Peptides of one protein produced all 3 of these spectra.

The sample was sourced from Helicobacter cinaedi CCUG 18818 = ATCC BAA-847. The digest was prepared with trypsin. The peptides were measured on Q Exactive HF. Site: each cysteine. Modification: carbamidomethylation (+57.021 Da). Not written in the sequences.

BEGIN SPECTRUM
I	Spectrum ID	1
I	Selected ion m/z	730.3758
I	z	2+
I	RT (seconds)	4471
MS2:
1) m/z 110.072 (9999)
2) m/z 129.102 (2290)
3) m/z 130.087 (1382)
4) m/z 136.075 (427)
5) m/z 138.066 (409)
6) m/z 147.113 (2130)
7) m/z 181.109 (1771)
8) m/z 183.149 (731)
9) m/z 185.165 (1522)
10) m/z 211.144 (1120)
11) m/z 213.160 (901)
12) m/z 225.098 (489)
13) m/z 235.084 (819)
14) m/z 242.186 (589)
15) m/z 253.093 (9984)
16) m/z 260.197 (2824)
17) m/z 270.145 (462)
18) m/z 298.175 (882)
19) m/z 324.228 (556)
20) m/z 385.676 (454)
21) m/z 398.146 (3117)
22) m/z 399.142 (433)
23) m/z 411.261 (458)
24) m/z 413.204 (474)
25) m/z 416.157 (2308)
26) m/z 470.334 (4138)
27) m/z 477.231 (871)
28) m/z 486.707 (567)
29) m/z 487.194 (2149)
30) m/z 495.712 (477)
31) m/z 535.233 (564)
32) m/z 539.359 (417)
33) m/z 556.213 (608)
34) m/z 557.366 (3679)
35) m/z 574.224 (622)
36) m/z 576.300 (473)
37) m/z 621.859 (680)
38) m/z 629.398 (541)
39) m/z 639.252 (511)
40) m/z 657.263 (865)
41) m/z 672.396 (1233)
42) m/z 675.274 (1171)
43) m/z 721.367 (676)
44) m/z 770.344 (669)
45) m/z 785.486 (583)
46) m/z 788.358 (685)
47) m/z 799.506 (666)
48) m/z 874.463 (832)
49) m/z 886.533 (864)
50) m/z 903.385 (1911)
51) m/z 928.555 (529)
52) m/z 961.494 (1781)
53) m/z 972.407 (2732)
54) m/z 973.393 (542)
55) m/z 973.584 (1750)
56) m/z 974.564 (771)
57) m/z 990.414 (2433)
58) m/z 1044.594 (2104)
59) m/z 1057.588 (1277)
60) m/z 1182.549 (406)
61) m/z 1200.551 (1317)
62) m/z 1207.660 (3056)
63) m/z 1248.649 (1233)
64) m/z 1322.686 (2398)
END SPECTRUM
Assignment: HDYASTIDSPLLK
Confidence: 99%
Alternative assignments: nothing close
Peaks accounted for:
- imm H, 110.072
- y1-H2O, 129.102
- y1-NH3, 130.087
- imm Y, 136.075
- y1, 147.113
- internal PL-CO, 183.149
- internal PL, 211.144
- a2, 225.098
- b2-H2O, 235.084
- y2-H2O, 242.186
- b2, 253.093
- y2, 260.197
- internal SPL, 298.175
- internal PLL, 324.228
- b7-H2O++, 385.676
- b3-H2O, 398.146
- internal SPLL, 411.261
- internal IDSP, 413.204
- b3, 416.157
- y4, 470.334
- b9-H2O++, 486.707
- b4, 487.194
- b9++, 495.712
- b10-H2O++, 535.233
- y5-H2O, 539.359
- b5-H2O, 556.213
- y5, 557.366
- b5, 574.224
- b6-H2O, 657.263
- y6, 672.396
- b6, 675.274
- parent-H2O++, 721.367
- b7-H2O, 770.344
- b7, 788.358
- y8, 886.533
- b8, 903.385
- b9-H2O, 972.407
- b9, 990.414
- y10, 1044.594
- b11-H2O, 1182.549
- b11, 1200.551
- y11, 1207.660
- y12, 1322.686
Looks chimeric with: VLSSISGLQVSENK, 2+, precursor 730.90. Ions: b2 213.160, y4 477.231, y5 576.300, y8 874.463, y9 961.494, y12 1248.649

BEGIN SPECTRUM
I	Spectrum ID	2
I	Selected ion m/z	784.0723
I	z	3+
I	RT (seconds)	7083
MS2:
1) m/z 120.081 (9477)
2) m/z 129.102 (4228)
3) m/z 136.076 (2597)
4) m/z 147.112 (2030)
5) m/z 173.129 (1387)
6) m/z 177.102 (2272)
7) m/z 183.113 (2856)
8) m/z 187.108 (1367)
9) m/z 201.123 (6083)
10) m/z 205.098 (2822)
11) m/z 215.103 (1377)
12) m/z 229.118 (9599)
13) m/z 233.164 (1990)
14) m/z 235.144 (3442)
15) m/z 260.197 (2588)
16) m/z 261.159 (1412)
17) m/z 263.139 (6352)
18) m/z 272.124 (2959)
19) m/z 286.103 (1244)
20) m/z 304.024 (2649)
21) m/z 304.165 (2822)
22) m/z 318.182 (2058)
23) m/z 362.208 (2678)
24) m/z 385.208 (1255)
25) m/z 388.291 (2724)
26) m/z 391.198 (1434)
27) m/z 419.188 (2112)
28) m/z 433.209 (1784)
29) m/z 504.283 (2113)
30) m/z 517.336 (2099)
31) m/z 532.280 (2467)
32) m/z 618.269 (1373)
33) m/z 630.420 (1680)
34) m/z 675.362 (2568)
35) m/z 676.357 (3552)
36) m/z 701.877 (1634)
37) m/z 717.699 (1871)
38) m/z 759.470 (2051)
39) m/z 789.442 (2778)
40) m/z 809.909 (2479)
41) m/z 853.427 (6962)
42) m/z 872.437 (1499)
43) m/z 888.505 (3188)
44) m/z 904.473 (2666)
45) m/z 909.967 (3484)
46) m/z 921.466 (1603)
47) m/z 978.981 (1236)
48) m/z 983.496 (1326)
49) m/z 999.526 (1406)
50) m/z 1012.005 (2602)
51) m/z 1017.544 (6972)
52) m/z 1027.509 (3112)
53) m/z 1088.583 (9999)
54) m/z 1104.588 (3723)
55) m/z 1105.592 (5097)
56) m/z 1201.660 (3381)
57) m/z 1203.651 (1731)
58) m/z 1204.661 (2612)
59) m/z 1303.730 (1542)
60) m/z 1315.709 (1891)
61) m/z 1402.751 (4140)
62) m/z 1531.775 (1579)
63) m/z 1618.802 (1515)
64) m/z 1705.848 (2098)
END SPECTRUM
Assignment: LDVGFLSSESNLAEEELEKLK
Confidence: 99%
Alternative assignments: nothing close
Peaks accounted for:
- imm F, 120.081
- y1-H2O, 129.102
- y1, 147.112
- internal GF-CO, 177.102
- internal DV-CO, 187.108
- a2, 201.123
- internal GF, 205.098
- internal DV, 215.103
- b2, 229.118
- internal FL-CO, 233.164
- y2, 260.197
- internal FL, 261.159
- internal DVG, 272.124
- internal VGF, 304.165
- internal GFL, 318.182
- b4, 385.208
- y3, 388.291
- a5, 504.283
- y4, 517.336
- b5, 532.280
- y5, 630.420
- y12++, 701.877
- y6, 759.470
- y14++, 809.909
- y15++, 853.427
- y7, 888.505
- y16++, 909.967
- y17++, 983.496
- y8-H2O, 999.526
- y18++, 1012.005
- y8, 1017.544
- y9, 1088.583
- y10, 1201.660
- y11, 1315.709
- y12, 1402.751
- y13, 1531.775
- y14, 1618.802
- y15, 1705.848

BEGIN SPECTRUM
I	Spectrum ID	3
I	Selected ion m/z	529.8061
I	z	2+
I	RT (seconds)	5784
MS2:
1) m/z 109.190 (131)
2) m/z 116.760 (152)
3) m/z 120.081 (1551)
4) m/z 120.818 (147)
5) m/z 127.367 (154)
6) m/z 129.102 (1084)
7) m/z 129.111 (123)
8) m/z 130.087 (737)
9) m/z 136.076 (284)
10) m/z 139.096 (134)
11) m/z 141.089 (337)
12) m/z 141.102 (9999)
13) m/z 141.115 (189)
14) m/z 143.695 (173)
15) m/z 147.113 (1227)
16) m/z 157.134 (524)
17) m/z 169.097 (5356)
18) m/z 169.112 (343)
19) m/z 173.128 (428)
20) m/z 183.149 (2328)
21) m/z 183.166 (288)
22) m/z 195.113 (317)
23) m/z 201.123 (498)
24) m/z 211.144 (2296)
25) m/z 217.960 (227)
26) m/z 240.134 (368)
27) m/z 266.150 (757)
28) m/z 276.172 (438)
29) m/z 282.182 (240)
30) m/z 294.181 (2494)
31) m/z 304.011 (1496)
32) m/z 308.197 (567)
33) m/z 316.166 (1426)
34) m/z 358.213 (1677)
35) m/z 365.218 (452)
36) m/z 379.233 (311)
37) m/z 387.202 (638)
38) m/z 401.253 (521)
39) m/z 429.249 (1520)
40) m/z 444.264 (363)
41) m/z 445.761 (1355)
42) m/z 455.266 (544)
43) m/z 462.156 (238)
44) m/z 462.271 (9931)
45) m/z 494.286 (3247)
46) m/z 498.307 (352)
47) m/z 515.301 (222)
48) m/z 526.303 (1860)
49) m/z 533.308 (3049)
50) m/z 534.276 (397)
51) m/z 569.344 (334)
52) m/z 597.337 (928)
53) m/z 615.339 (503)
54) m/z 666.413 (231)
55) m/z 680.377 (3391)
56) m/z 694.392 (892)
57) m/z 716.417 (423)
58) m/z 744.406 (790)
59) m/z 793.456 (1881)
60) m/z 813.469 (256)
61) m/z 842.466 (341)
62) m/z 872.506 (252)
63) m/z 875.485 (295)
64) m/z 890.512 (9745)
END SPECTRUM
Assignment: APPLFAPAFK
Confidence: 99%
Alternative assignments: nothing close
Peaks accounted for:
- imm F, 120.081
- y1-H2O, 129.102
- y1-NH3, 130.087
- a2, 141.102
- y1, 147.113
- b2, 169.097
- internal PL-CO, 183.149
- internal PP, 195.113
- internal PL, 211.144
- internal APA, 240.134
- b3, 266.150
- y2-H2O, 276.172
- y2, 294.181
- internal PPL, 308.197
- internal FAP, 316.166
- internal PLF, 358.213
- y3, 365.218
- b4, 379.233
- internal FAPA, 387.202
- internal PLFA, 429.249
- y8++, 445.761
- internal PPLF, 455.266
- y4, 462.271
- y9++, 494.286
- a5, 498.307
- b5, 526.303
- y5, 533.308
- a6, 569.344
- b6, 597.337
- y6, 680.377
- b7, 694.392
- y7, 793.456
- y8, 890.512

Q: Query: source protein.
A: NADH dehydrogenase subunit F (HCBAA847_0673, A0AAI8MN07).

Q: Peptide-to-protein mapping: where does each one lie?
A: LDVGFLSSESNLAEEELEKLK (103-123), HDYASTIDSPLLK (202-214), APPLFAPAFK (215-224).

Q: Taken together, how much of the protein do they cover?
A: Residue count: 44 covered of 278 total (16%).